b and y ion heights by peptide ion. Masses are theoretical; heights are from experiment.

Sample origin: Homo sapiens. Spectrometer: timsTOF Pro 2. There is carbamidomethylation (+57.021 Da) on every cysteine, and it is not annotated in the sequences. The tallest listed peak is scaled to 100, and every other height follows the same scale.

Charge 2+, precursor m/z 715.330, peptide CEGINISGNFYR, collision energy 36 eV
290.081 42 b2
338.182 7 y2
347.102 100 b3
460.186 41 b4
485.251 8 y3
574.229 23 b5
599.294 14 y4
656.315 35 y5
687.313 28 b6
743.347 65 y6
774.345 10 b7
856.431 34 y7
945.409 20 b9
970.474 36 y8
1083.558 11 y9
1092.478 3 b10
1140.580 49 y10
1269.622 4 y11

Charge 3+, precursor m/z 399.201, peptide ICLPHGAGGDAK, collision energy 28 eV
274.122 41 b2
333.177 32 y3
432.213 16 b9^2+
447.220 100 y5
518.257 36 y6
575.278 78 y7
712.337 81 y8
809.390 76 y9

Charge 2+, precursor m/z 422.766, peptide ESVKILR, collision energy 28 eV
217.082 24 b2
288.203 13 y2
316.150 9 b3
401.287 39 y3
529.382 100 y4
628.450 32 y5

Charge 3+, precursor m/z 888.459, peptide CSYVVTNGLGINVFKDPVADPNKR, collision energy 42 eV
248.070 10 b2
400.225 31 y7^2+
411.133 54 b3
448.751 63 y8^2+
510.202 45 b4
514.310 100 y4
570.312 45 y10^2+
609.270 18 b5
629.337 18 y5
643.846 32 y11^2+
693.380 40 y12^2+
700.374 49 y6
710.318 35 b6
750.402 20 y13^2+
824.361 39 b7
835.455 52 y15^2+
881.382 9 b8
891.997 8 y16^2+
896.495 27 y8
920.507 62 y17^2+
977.529 35 y18^2+
1011.522 51 y9
1028.053 51 y19^2+
1077.587 48 y20^2+
1127.121 29 y21^2+
1139.617 8 y10
1208.653 26 y22^2+
1252.169 27 y23^2+
1278.615 21 b12
1286.685 18 y11
1385.754 11 y12

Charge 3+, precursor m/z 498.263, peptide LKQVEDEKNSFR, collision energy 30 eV
242.186 8 b2
322.187 9 y2
326.182 9 y5^2+
357.195 3 b6^2+
370.245 15 b3
390.704 13 y6^2+
409.219 44 y3
448.217 13 y7^2+
469.313 4 b4
512.738 16 y8^2+
523.262 100 y4
542.785 2 b9^2+
562.273 11 y9^2+
586.301 4 b10^2+
598.356 2 b5
626.302 8 y10^2+
651.357 43 y5
690.349 6 y11^2+
713.383 7 b6
780.400 18 y6
842.425 2 b7
895.427 15 y7
970.520 1 b8
1024.469 25 y8
1123.538 10 y9
1251.596 2 y10

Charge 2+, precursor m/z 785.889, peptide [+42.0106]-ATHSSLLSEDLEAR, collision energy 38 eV
352.162 54 b3
439.194 33 b4
526.226 28 b5
639.310 70 b6
932.468 100 y8
1045.552 61 y9
1083.495 84 b10
1132.584 56 y10
1219.616 30 y11

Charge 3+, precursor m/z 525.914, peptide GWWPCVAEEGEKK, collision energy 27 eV
525.250 100 y9^2+
573.777 59 y10^2+
590.314 38 y5
790.394 70 y7
889.463 30 y8

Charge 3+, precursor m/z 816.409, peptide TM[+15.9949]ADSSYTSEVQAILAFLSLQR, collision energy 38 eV
249.090 72 b2
303.178 17 y2
416.262 23 y3
503.294 65 y4
522.186 20 b5
609.218 24 b6
616.378 24 y5
679.911 17 y12^2+
763.446 47 y6
772.282 21 b7
834.483 100 y7
873.329 21 b8
947.567 9 y8
1060.651 8 y9
1089.404 16 b10
1131.688 31 y10
1173.586 23 y21^2+
1188.473 9 b11
1259.747 28 y11
1316.531 32 b12
1387.568 35 b13

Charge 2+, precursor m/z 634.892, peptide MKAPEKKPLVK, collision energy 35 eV
246.181 26 y2
260.143 37 b2
331.180 61 b3
359.265 21 y3
428.233 10 b4
456.318 100 y4
557.275 10 b5
584.413 30 y5
685.370 17 b6
712.508 18 y6
813.465 22 b7
841.551 5 y7
938.603 72 y8
1009.640 53 y9
1023.602 5 b9
1122.670 15 b10
1137.735 14 y10